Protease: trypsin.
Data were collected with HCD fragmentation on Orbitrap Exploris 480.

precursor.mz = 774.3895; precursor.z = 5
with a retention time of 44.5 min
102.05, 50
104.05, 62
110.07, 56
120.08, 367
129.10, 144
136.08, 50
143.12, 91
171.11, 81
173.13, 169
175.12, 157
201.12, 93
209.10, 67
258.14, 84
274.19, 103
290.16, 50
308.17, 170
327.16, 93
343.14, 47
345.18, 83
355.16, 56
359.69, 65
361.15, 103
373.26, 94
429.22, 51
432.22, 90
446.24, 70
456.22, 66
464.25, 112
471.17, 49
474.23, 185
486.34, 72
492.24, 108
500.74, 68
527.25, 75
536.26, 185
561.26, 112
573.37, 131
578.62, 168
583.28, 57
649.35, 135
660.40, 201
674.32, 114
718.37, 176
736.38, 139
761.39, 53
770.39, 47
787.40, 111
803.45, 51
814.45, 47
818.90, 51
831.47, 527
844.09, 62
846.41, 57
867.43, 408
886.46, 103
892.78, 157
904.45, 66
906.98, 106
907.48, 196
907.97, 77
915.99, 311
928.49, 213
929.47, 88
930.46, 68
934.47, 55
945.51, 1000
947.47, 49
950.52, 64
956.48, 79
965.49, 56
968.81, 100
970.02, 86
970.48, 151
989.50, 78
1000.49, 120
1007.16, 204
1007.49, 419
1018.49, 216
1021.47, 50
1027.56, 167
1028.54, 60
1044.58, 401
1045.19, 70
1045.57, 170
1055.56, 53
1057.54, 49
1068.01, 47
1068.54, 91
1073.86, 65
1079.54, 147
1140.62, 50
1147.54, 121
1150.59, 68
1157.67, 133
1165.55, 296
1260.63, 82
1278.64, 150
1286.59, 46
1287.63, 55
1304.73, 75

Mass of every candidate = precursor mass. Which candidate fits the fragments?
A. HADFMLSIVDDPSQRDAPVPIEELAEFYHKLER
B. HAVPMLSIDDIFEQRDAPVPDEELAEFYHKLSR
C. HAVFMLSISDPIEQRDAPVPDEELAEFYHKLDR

Answer: B, HAVPMLSIDDIFEQRDAPVPDEELAEFYHKLSR. Series b and y, matched ions: 3 for A, 22 for B and 4 for C.

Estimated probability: 99%
Assigned peaks: 831.47 b(8)-H2O, 1007.49 y(25)³⁺ iso1, 867.43 y(14)²⁺, 120.08 F immonium, 1165.55 b(21)-NH3²⁺, 1018.49 b(18)²⁺, 1007.16 y(25)³⁺, 536.26 b(5), 718.37 b(7)-H2O, 308.17 b(3), 578.62 y(14)³⁺, 175.12 y(1), 892.78 y(22)³⁺, 1079.54 b(10), 736.38 b(7), 649.35 b(6), 968.81 y(24)³⁺, 956.48 y(16)-H2O²⁺, 907.97 y(15)-H2O²⁺, 930.46 b(25)³⁺, 1150.59 y(9), 209.10 b(2), 1073.86 y(27)³⁺, 359.69 b(7)-H2O²⁺, 950.52 y(7), 104.05 M immonium, 965.49 y(16)²⁺, 110.07 H immonium, 934.47 b(16)²⁺, 761.39 y(12)²⁺, 429.22 internal-PMLS, 818.90 y(13)²⁺, 803.45 y(6), 102.05 E immonium, 136.08 Y immonium, 290.16 b(3)-H2O, 471.17 internal-PDEE
Looks chimeric with: SGISFPEGATAFLVNGNSSLVVR (3+, m/z 774.74): 258.14 b(3), 274.19 y(2), 345.18 b(4), 373.26 y(3), 486.34 y(4), 492.24 b(5), 573.37 y(5), 660.40 y(6), 945.51 y(9), 1044.58 y(10), 1157.67 y(11), 1278.64 b(13), 1304.73 y(12)